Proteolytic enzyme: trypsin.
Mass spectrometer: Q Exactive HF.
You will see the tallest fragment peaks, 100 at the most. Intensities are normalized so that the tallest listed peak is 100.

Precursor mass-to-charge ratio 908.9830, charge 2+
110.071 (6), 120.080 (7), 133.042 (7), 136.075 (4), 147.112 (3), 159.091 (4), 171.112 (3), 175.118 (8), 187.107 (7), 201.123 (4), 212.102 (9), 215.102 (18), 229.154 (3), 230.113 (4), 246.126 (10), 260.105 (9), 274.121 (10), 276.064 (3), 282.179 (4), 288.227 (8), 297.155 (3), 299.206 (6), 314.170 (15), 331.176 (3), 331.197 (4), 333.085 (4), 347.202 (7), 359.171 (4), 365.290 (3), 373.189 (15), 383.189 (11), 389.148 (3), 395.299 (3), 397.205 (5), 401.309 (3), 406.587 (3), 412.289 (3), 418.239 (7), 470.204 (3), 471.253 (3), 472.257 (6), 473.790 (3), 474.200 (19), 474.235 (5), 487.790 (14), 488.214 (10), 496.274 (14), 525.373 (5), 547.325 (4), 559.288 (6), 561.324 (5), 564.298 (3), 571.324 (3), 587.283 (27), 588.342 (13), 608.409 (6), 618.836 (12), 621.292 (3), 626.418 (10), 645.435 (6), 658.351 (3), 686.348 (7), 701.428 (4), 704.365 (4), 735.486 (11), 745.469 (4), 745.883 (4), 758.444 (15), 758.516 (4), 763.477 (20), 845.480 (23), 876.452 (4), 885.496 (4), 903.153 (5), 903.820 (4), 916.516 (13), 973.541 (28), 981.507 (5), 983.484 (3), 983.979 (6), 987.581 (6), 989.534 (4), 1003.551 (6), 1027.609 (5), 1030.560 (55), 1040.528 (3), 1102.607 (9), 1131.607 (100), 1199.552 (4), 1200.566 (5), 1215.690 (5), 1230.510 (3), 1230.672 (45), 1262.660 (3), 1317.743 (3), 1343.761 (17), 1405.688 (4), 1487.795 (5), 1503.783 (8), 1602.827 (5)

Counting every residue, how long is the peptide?
19 residues in total.

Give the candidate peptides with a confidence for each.
  DVVC(cam)LVTGGASGLGLATAR (99%)

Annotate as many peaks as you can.
mz,ion
1131.607,y13
1030.560,y12
1230.672,y14
973.541,y11
587.283,b5
845.480,y9
474.200,b4
215.102,b2
1343.761,y15
373.189,int(VC(cam)L)
314.170,b3
758.444,y8
588.342,y6
916.516,y10
246.126,int(C(cam)L-CO)
274.121,int(C(cam)L)
260.105,int(VC(cam))
1503.783,y16
175.118,y1
418.239,y4
686.348,b6
347.202,y3
187.107,a2
133.042,immonium C(cam)
559.288,a5
472.257,int(VVC(cam)L)
474.235,int(C(cam)LVT)
201.123,int(VT)
359.171,int(VVC(cam))
701.428,y7
171.112,int(GL)

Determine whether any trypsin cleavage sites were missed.
No, none.